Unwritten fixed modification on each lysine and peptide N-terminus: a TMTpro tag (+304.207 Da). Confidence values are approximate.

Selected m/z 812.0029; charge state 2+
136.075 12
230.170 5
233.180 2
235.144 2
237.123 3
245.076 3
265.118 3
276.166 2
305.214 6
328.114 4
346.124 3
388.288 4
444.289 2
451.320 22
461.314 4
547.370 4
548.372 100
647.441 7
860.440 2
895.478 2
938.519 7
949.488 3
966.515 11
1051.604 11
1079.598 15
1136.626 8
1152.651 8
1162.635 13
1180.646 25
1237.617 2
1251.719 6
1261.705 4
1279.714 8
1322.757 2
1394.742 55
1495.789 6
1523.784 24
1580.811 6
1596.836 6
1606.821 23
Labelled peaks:
451.320: y1
547.370: y2-NH3
305.214: cleaved tag
ID: LQAEIEALK - 30%; IEQELAAIK - 30%
The evidence is split between these peptides.
Observed mass: 1621.991 Da

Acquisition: Sample source (organism): Mus musculus. Tissue pulverised in liquid nitrogen; whole-tissue lysate in Laemmli buffer or low-soluble fraction after SDS/water washes; S-Trap trypsin digestion, TMT16plex labelling, high-pH RP fractionation; nano-LC C18 on Orbitrap Fusion Lumos, positive DDA. Experimental condition: strain: C57BL/6J; genotype: wild type; mixed in run: ages 6, 15, 24 and 30 months. For digestion, trypsin was used. Data acquired on Orbitrap Fusion Lumos.